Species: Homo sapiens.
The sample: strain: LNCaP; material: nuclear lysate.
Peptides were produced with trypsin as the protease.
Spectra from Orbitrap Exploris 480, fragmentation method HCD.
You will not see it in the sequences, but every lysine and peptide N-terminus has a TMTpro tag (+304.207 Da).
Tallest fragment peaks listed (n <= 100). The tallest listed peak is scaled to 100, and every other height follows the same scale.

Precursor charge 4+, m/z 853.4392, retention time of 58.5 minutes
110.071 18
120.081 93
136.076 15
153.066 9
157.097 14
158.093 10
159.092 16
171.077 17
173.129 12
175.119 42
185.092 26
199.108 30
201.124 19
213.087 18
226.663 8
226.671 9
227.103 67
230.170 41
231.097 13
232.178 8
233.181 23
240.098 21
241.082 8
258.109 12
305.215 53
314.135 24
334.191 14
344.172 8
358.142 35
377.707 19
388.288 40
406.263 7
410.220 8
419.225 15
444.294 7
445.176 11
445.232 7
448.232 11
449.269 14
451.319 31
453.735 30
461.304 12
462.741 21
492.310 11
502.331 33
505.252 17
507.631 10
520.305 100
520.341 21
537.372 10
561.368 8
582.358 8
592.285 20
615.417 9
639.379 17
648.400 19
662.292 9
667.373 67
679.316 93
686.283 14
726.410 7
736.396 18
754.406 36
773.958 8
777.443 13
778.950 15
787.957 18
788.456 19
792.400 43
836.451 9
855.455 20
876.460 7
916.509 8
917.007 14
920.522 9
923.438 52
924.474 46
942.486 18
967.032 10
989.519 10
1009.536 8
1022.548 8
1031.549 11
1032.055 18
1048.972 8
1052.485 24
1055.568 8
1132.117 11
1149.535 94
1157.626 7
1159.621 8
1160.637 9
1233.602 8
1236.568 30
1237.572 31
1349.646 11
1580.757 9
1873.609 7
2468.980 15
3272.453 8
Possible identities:
#1 GSAFSTSISKQETELSPEMISSGSWR, probability 99%
Modifications: only the fixed ones
Theoretical neutral mass: 3409.7321 Da
Precursor mass error: -1.3 ppm
Share of listed intensity explained: 73%
Bonds covered: 21 of 25
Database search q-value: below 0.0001
Source protein: Phenylalanine--tRNA ligase alpha subunit (FARSA, Q9Y285)
Residues: 178-203
Taxon: Homo sapiens
Measured neutral mass: 3409.728 Da
Ion assignments: {"immonium F": 120.081, "int(SP-CO)": 157.097, "y1-NH3": 158.093, "immonium W": 159.092, "int(SI-CO)": 173.129, "y1": 175.119, "int(SP)": 185.092, "int(PE-CO)": 199.108, "int(SI)": 201.124, "int(ET-H2O)": 213.087, "int(PE)": 227.103, "int(ET)": 231.097, "int(QE-H2O)": 240.098, "int(QE)": 258.109, "intact tag": 305.215, "int(SPE)": 314.135, "y2-NH3": 344.172, "int(PEM)": 358.142, "int(SPEM)": 445.176, "y3": 448.232, "b2": 449.269, "a3": 492.310, "int(SK-H2O)": 502.331, "y4": 505.252, "b3": 520.305, "int(SK)": 520.341, "int(KQ)": 561.368, "y5": 592.285, "a4": 639.379, "int(SKQ)": 648.400, "y6-NH3": 662.292, "b4": 667.373, "y6": 679.316, "a5": 726.410, "b5-H2O": 736.396, "b5": 754.406, "int(SKQE)": 777.443, "b10-H2O++": 778.950, "b10++": 787.957, "b10++ M+1": 788.456, "y7": 792.400, "b6": 855.455, "b12++": 916.509, "b12++ M+1": 917.007, "y8": 923.438, "b7-H2O": 924.474, "b7": 942.486, "b13++": 967.032, "b14-H2O++": 1022.548, "b14++": 1031.549, "b14++ M+1": 1032.055, "y9": 1052.485, "b8": 1055.568, "y10": 1149.535, "y11": 1236.568, "y11 M+1": 1237.572, "y12": 1349.646}